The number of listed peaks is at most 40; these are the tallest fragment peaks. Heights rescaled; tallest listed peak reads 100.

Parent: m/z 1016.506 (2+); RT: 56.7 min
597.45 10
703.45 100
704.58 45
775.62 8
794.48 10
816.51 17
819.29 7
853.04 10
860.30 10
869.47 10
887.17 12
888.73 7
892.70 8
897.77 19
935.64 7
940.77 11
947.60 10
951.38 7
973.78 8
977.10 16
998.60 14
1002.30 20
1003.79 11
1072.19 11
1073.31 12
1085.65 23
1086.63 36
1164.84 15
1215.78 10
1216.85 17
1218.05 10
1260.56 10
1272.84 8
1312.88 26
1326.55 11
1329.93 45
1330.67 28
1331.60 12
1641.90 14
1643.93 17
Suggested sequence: TNTIAMEGEPTAIPSQPFK (0.90)
PTMs: none
Intensity explained: 41%
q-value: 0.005
Organism: Homo sapiens
Precursor neutral mass: 2030.997 Da
Residues the ladder does not order: T1-E9, P10-A12, P14-Q16, P17-K19
Peak annotations: 703.45 (y6); 816.51 (y7); 1085.65 (y10); 947.60 (b9); 1216.85 (b12); 1329.93 (b13); 1641.90 (b16); 869.47 (y8-H2O); 704.58 (y6 M+1)

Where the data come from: Origin (species): Homo sapiens. Enzymatic digestion was performed using trypsin. Mass spectrometer LTQ Orbitrap Velos, fragmentation CID. Fragment m/z values are accurate only to about 0.5.